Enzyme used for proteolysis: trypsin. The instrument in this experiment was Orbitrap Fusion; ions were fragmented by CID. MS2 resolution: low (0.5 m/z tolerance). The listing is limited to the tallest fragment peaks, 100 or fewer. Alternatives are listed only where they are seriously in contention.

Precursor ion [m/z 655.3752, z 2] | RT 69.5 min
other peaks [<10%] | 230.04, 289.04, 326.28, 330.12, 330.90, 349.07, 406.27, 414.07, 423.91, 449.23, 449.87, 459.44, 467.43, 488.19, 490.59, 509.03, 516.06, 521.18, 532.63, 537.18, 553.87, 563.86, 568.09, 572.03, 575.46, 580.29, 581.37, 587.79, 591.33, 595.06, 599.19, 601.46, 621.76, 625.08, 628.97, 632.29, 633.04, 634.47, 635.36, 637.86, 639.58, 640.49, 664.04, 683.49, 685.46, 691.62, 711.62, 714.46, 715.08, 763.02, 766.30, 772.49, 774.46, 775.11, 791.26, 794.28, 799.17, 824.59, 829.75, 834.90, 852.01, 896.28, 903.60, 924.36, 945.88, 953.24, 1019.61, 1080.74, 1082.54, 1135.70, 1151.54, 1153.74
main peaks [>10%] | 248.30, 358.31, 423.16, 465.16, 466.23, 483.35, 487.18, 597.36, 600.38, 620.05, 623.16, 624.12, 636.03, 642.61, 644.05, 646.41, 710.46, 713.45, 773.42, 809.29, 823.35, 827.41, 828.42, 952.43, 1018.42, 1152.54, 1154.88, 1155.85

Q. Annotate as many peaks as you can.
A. 289.04 = y3 +GGR, 483.35 = y5 +PP, 597.36 = y6 +N, 710.46 = y7 +I, 823.35 = y8 +L, 952.43 = y9 +E, 358.31 = b1 +(+229.16)-Q, 487.18 = b2 +E, 600.38 = b3 +L, 713.45 = b4 +I, 827.41 = b5 +N, 1135.70 = b9, 466.23 = y5-NH3, 580.29 = y6-NH3, 459.44 = a2, 685.46 = a4, 646.41 = precursor-H2O++, 488.19 = b2 isotope, 601.46 = b3 isotope, 711.62 = y7 isotope, 714.46 = b4 isotope, 828.42 = b5 isotope, 953.24 = y9 isotope

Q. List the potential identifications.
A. (+229.16)-QELINPPGGR (confident, 99%)

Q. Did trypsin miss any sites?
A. None were missed.

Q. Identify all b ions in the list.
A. b1, b2, b3, b4, b5 and b9.

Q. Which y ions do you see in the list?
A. y3, y5, y6, y7, y8 and y9.